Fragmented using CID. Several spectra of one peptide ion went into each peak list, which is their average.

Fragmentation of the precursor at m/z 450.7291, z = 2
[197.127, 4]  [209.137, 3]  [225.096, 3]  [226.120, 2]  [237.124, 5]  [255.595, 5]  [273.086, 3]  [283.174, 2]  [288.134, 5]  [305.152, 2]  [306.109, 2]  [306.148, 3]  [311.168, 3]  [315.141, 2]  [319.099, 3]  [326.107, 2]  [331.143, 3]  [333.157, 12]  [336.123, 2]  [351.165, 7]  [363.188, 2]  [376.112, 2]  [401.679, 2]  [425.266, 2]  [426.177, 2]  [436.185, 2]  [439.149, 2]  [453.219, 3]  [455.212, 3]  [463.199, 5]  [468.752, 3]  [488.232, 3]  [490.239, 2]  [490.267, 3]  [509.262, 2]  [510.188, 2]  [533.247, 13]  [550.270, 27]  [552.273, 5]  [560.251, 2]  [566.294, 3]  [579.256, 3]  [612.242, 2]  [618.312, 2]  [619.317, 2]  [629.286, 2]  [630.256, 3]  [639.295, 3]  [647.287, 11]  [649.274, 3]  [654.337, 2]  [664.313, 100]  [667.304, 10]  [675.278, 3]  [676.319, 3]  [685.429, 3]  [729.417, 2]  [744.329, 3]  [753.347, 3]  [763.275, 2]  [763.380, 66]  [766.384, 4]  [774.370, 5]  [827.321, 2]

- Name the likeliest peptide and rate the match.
  - HVNPMFR [confident, 99%]

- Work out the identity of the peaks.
  y3 453.22
y4 550.27
y5 664.31
y6 763.38
b2 237.12
b3 351.17
b5 579.26
y2-NH3 305.15
y3-NH3 436.19
y4-NH3 533.25
y5-NH3 647.29
b3-H2O 333.16
a2 209.14
internal VNP 311.17